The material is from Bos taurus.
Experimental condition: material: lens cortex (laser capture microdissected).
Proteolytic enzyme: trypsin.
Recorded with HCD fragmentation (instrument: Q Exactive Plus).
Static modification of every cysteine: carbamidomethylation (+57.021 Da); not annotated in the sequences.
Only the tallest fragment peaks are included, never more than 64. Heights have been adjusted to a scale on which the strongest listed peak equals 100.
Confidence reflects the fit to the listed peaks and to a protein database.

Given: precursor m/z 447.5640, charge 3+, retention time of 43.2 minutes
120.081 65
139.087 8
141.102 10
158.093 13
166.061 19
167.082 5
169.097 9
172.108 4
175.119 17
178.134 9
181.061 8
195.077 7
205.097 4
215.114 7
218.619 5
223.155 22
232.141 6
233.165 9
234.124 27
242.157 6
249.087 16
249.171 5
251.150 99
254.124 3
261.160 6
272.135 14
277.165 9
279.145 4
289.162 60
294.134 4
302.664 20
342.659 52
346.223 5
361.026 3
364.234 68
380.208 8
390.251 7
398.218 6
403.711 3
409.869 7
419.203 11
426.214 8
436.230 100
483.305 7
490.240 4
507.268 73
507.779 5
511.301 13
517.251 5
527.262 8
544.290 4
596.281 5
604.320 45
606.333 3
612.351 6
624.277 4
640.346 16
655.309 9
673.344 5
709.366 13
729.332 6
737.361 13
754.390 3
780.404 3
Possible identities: no confident match